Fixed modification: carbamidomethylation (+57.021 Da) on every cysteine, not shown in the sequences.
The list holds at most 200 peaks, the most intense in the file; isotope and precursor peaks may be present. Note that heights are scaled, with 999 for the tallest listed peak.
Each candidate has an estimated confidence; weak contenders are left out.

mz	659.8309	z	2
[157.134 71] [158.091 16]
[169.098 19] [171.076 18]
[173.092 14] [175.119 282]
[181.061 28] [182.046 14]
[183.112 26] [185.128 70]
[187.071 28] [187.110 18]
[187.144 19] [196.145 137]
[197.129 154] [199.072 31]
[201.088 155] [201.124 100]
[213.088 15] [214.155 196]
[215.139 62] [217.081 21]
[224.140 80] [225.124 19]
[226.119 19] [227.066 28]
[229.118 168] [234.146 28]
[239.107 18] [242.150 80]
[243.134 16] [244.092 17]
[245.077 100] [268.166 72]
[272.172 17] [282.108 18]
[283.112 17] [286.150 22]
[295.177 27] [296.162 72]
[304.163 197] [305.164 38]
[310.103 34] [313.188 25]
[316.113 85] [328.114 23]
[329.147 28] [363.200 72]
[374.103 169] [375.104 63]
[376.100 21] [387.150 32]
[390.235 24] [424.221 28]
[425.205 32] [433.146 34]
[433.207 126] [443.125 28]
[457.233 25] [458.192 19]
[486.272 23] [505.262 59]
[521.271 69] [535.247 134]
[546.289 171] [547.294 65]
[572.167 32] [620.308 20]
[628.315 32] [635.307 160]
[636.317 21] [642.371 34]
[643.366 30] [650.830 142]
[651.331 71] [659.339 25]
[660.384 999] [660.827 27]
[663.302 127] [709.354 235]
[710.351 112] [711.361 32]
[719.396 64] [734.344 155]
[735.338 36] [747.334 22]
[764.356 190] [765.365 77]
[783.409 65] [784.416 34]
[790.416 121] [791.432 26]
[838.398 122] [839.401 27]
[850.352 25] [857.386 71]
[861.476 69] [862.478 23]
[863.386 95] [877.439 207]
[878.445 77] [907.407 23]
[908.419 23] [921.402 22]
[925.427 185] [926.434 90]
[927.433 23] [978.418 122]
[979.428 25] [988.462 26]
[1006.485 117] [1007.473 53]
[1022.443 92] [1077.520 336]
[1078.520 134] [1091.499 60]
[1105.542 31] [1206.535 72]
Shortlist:
1) QLAELENSTSAR | 0.99
Modifications: none
Backbone bonds with an ion: 7 of 11
Source protein: Uncharacterized protein (THAPSDRAFT_1512, B8BR59)
Neutral mass: 1317.647 Da
Order not fixed by the main ion series: Q1-L2, S8-A11
Explained peaks: 175.119 y(1), 521.271 y(5), 635.307 y(6), 764.356 y(7), 877.439 y(8), 1006.485 y(9), 1077.520 y(10), 242.150 b(2), 313.188 b(3), 158.091 y(1)-NH3, 747.334 y(7)-NH3, 988.462 y(9)-H2O, 224.140 b(2)-H2O, 225.124 b(2)-NH3, 295.177 b(3)-H2O, 296.162 b(3)-NH3, 424.221 b(4)-H2O, 425.205 b(4)-NH3, 214.155 a(2), 650.830 prec-H2O++, 651.331 prec-H2O++ isotope, 765.365 y(7) isotope, 878.445 y(8) isotope, 1078.520 y(10) isotope
Another precursor seems to contribute: EDM[Oxidation]SEYLEER (2+), giving 245.077 b(2), 304.163 y(2), 433.207 y(3), 546.289 y(4), 709.354 y(5), 838.398 y(6), 925.427 y(7)

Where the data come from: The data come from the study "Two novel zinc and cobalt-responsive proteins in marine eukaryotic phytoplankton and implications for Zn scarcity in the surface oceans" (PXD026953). Sample conditions: organism: Thalassiosira pseudonana; strain: CCMP1335; material: whole cells; treatment: cobalt added (no zinc); time: log phase; medium: EDTA-buffered trace metal seawater medium. enzyme=trypsin. The mass spectrometer was Q Exactive.